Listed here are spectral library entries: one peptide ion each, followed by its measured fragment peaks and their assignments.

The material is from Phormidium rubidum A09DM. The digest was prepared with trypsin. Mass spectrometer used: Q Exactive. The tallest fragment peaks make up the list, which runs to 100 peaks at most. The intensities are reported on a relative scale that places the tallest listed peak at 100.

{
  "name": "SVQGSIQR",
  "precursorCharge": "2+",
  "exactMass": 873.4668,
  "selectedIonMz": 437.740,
  "masses": [62.793,62.796,62.800,70.065,72.081,74.360,84.045,86.097,87.056,95.478,98.985,101.071,107.356,116.070,122.081,129.102,130.086,136.076,147.113,159.113,169.043,169.315,173.128,175.119,181.097,187.108,255.109,258.145,261.506,264.134,275.103,275.170,280.346,286.149,292.128,303.178,323.169,335.685,336.181,376.178,393.998,503.293,542.297,560.314,628.782,662.999,670.364,671.348,688.369,777.339,868.726],
  "heights": [7,8,6,17,31,3,15,26,6,3,4,31,3,4,4,7,5,49,14,100,5,3,6,30,18,20,4,7,4,4,6,4,3,7,14,14,5,21,4,3,7,4,3,41,4,4,6,6,40,4,4],
  "annotation": ["","","","","imm. V","","imm. Q-NH3","imm. L/I","","","","imm. Q","","","","","","","","a2","","","","y1","","b2","","internal GSI","","","","","","y2-NH3","","y2","","y6-H2O++","","","","y4","","y5","","","y6-H2O","y6-NH3","y6","",""]
}
Chance of being right: 99%

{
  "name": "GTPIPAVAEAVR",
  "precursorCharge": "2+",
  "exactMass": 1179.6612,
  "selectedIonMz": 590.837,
  "masses": [84.045,86.097,101.071,102.055,112.087,113.071,115.087,116.071,120.081,129.066,131.081,141.066,141.102,143.118,147.076,157.061,158.092,159.077,169.097,171.076,171.113,172.108,175.071,175.119,175.133,182.128,183.113,183.133,183.149,189.086,191.118,197.128,199.071,200.140,201.087,210.124,211.144,215.114,215.139,216.098,217.081,225.123,226.082,228.134,232.140,238.096,238.118,242.149,244.092,256.129,257.159,262.103,268.093,268.166,272.123,274.187,281.159,286.103,299.171,311.207,312.155,330.167,339.201,341.219,345.141,345.224,353.182,355.124,362.180,371.192,373.136,379.207,391.145,406.735,433.218,440.209,450.245,458.226,468.247,474.267,486.220,532.290,539.280,545.305,549.313,644.371,659.359,660.345,677.372,715.409,755.417,790.455,795.429,812.460,901.486,919.499,925.539,1006.525,1022.586],
  "heights": [5,13,4,10,4,3,5,1,8,9,3,2,6,1,13,10,8,3,16,3,3,1,11,20,1,1,1,2,49,5,1,1,7,2,1,2,8,7,3,1,14,4,9,2,8,1,19,8,13,6,1,1,1,7,1,1,1,3,2,2,6,4,3,3,2,7,3,6,7,4,6,10,6,7,4,2,29,2,3,3,1,1,4,12,30,16,5,10,30,13,1,28,3,100,2,6,4,9,7],
  "annotation": ["imm. E-H2O","imm. L/I","","imm. E","imm. R-NH3","","","","","","a2","b2-H2O","","","","","y1-NH3","b2","","","","","","y1","","","","","","","","","","","","","","","","","","","","a3","","","b3-H2O","internal AVA","","b3","y2-NH3","","","internal PAV","internal AEA","y2","","","","","","","internal PAVA","","","y3","","","","internal AVAE","","","","y8++","","","","","internal PAVAE","y4","","","internal PAVAEA","y5","","y6","","","","y7","","","y8-NH3","y8","","","y9","",""]
}
Chance of being right: 99%